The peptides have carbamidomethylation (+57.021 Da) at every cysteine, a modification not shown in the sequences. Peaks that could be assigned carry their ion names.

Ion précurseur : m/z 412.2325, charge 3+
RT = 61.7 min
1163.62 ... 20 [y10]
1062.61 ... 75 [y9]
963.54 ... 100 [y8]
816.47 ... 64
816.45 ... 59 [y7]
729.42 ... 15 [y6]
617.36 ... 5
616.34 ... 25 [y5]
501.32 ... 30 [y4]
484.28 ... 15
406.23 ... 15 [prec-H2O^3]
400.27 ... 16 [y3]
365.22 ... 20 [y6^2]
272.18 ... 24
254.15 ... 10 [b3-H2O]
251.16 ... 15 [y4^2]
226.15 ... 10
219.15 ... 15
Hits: {"ATVFSLDTKPR": 0.99}
Elemental formula: C55H91N15O17 | Mass error: +3.2 ppm | Share of listed intensity explained: 75% | Backbone bonds with an ion: 8 of 10 | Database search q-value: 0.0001 | Measured neutral mass: 1233.676 Da

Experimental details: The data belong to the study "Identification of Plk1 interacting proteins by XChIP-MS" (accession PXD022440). Organism of origin: Xenopus laevis. The sample: material: chromatin immunoprecipitate from sperm nuclei replicated in egg extract; extract: formaldehyde cross-linked chromatin immunoprecipitation, in-gel tryptic digest. Proteins were cut into peptides with trypsin. The instrument in this experiment was TripleTOF 4600.